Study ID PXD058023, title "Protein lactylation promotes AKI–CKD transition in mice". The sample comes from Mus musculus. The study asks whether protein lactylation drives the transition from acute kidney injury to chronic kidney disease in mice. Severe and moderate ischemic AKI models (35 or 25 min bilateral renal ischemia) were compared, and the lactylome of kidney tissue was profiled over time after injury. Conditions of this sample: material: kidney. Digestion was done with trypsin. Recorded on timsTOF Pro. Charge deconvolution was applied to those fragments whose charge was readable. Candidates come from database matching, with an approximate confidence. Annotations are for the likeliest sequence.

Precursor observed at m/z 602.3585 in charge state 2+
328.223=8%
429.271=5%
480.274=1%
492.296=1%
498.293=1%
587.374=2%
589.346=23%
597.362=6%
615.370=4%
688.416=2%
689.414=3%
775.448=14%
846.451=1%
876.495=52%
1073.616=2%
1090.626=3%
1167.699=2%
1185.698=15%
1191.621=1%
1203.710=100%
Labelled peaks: 492.296 (y4) | 589.346 (y5) | 688.416 (y6) | 775.448 (y7) | 876.495 (y8) | 1090.626 (y9) | 328.223 (b2) | 429.271 (b3) | 615.370 (b5) | 498.293 (b4-H2O) | 597.362 (b5-H2O) | 587.374 (a5) | 1203.710 (precursor)
Leading candidate: LK(hib)TSVPFLGR, fairly confident
Modifications: hydroxyisobutyrylation on K2
Formula: C56H94N14O15
Calculated mass: 1202.7023 Da
Precursor mass error: +0.1 ppm
Protein's organism: Mus musculus
Precursor neutral mass: 1202.702 Da
Stretches of unproven order: F7-R10